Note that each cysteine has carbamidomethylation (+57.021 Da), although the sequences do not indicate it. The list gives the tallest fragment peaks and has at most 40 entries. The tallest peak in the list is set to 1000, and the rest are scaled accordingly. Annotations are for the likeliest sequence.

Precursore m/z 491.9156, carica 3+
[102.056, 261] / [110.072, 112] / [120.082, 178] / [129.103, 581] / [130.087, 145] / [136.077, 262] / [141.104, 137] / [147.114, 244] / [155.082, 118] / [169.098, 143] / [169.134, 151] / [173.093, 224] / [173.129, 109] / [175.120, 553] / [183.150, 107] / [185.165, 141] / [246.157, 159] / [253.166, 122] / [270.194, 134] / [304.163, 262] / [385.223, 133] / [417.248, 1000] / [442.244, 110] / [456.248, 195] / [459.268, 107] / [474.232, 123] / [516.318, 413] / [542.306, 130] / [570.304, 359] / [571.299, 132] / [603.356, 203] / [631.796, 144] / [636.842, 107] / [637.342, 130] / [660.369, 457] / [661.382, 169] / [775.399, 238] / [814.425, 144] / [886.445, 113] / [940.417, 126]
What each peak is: immonium E at 102.056; y(1) at 175.120; b(2)-NH3 at 253.166; b(2) at 270.194; y(2) at 304.163; b(3) at 385.223; y(3) at 417.248; b(4) at 442.244; y(4) at 516.318; a(5) at 542.306; b(5) at 570.304; b(5) isotope at 571.299; y(5) at 603.356; y(6) at 660.369; y(6) isotope at 661.382; y(7) at 775.399; b(9)-H2O at 940.417
Rank 1: LRDGQEDGSVIER
Conf.: good, 90%
Monoisotopic mass: 1472.7219 Da
Precursor error: +2.1 ppm
Share of listed intensity explained: 55%
Precursor neutral mass: 1472.725 Da

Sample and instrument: Conditions of this sample: run type: standard; material: synthetic tryptic peptide pool. Instrument = Orbitrap Fusion ETD; fragmentation = HCD. Origin: chemical peptide synthesis.